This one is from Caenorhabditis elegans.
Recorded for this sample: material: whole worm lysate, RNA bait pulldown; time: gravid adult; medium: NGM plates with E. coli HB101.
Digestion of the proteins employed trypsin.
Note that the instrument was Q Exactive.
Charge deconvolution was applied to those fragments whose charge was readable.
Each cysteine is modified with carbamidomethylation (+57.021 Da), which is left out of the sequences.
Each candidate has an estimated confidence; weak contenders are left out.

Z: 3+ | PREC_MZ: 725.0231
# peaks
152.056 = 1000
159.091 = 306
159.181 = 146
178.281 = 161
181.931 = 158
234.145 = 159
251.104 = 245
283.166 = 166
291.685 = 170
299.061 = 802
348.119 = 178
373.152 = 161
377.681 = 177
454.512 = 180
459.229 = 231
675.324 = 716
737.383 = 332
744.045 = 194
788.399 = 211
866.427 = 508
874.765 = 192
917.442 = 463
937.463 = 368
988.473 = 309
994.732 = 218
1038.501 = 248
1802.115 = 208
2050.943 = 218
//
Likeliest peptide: ERFNQLEAFTAEFNEISK (0.99)
Molecular formula: C97H145N25O32; Calculated mass: 2172.0487 Da; Precursor mass error: -0.6 ppm; Bond coverage: 9 of 17; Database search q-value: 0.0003; Protein's organism: Caenorhabditis elegans
Annotated peaks: 234.145 y2; 459.229 b7++; 675.324 b5; 737.383 y6; 788.399 b6; 866.427 y7; 917.442 b7; 937.463 y8; 988.473 b8; 1038.501 y9